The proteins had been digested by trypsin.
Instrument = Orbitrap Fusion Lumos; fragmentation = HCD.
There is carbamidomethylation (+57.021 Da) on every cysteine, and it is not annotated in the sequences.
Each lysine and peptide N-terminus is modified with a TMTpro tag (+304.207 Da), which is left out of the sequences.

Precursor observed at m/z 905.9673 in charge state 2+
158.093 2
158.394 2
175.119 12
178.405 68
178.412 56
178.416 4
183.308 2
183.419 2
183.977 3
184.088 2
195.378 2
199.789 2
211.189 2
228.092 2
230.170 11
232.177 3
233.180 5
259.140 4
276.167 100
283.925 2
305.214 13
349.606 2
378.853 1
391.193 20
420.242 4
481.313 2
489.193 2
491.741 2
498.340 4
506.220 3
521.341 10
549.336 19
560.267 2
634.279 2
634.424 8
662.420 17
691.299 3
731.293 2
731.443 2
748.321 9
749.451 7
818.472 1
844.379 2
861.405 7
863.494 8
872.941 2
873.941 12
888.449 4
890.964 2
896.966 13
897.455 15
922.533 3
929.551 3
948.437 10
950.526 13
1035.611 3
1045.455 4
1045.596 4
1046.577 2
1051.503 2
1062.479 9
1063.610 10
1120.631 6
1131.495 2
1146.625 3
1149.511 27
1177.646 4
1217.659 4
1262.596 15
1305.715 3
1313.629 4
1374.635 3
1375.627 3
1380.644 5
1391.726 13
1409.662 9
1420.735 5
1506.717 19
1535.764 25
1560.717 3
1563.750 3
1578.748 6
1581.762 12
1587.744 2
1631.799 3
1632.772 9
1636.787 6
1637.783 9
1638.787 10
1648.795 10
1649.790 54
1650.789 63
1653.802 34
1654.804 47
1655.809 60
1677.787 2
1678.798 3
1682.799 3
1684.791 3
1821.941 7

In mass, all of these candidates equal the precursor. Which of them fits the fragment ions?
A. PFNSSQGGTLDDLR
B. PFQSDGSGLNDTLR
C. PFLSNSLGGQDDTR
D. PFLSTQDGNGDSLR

C, that is, PFLSNSLGGQDDTR. Matched b and y ions: 5 for A, 5 for B, 24 for C and 9 for D.

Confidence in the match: very high
What each peak is:
175.119  y1
276.167  y2
391.193  y3
506.220  y4
634.279  y5
691.299  y6
748.321  y7
861.405  y8
948.437  y9
1062.479  y10
1149.511  y11
1262.596  y12
1409.662  y13
549.336  b2
662.420  b3
749.451  b4
863.494  b5
950.526  b6
1063.610  b7
1120.631  b8
1177.646  b9
1305.715  b10
1420.735  b11
1535.764  b12
158.093  y1-NH3
259.140  y2-NH3
489.193  y4-NH3
731.293  y7-NH3
844.379  y8-NH3
1045.455  y10-NH3
1131.495  y11-H2O
731.443  b4-H2O
1045.596  b7-H2O
1046.577  b7-NH3
521.341  a2
634.424  a3
922.533  a6
1035.611  a7
896.966  p-H2O^2
897.455  p-NH3^2
305.214  intact tag